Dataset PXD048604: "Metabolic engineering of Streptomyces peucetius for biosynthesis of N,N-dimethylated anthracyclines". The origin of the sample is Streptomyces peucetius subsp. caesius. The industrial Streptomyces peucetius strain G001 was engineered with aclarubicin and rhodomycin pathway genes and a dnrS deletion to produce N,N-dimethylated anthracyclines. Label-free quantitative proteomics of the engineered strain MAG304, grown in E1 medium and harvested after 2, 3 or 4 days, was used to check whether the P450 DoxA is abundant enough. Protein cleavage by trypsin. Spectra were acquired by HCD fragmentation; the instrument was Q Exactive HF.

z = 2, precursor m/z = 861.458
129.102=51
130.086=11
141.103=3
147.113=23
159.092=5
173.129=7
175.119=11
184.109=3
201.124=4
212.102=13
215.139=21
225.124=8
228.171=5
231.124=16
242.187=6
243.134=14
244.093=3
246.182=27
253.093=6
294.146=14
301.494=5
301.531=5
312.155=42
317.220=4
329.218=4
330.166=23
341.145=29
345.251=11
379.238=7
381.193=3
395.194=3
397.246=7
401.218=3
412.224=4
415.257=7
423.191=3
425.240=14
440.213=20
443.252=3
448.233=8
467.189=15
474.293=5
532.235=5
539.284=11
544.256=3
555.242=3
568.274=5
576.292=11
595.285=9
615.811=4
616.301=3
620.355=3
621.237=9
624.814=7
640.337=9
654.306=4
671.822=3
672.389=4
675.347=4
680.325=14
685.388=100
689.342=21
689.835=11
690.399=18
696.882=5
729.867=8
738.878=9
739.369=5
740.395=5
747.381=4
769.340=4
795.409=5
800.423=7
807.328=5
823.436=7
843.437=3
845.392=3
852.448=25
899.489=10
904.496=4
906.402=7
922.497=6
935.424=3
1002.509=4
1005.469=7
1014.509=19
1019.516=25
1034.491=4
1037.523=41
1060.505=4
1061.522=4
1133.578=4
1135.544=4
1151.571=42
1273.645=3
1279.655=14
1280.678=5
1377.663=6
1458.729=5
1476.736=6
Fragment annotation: y1 = 147.113, y2 = 246.182, y3 = 345.251, y4 = 474.293, y6 = 685.388, y7 = 800.423, y8 = 899.489, y9 = 1014.509, y10 = 1151.571, y10²⁺ = 576.292, y11 = 1279.655, y11²⁺ = 640.337, y12²⁺ = 696.882, y13²⁺ = 740.395, b2 = 243.134, b3 = 330.166, b4 = 443.252, b7 = 823.436, b7²⁺ = 412.224, b8 = 922.497, b9 = 1037.523, b11²⁺ = 624.814, b12 = 1377.663, b12²⁺ = 689.342, b13 = 1476.736, b13²⁺ = 738.878, y1-H2O = 129.102, y1-NH3 = 130.086, y2-H2O = 228.171, y10-H2O = 1133.578, b2-H2O = 225.124, b3-H2O = 312.155, b4-H2O = 425.240, b6-H2O = 690.399, b8-H2O = 904.496, b9-H2O = 1019.516, b11-H2O²⁺ = 615.811, b11-NH3²⁺ = 616.301, b12-H2O²⁺ = 680.325, b13-H2O = 1458.729, b13-H2O²⁺ = 729.867, a2 = 215.139, a4 = 415.257, parent-H2O²⁺ = 852.448, internal-LS-CO = 173.129, internal-PN-CO = 184.109, internal-LS = 201.124, internal-PN = 212.102, internal-IK = 242.187, internal-NE = 244.093, internal-HD = 253.093, internal-SIK = 329.218, internal-PNE = 341.145, internal-PNEV = 440.213, internal-HDVD = 467.189, internal-PNEVV = 539.284
Candidate: ELSIKHDVDPNEVVK
Assignment confidence: confident
PTMs: none
Calculated monoisotopic mass: 1720.8996 Da
Bonds covered: 12 of 14
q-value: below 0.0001
From protein: 30S ribosomal protein S1 (rpsA, A0ABY6I3I2)
Position in protein: 70-84
Taxon: Streptomyces peucetius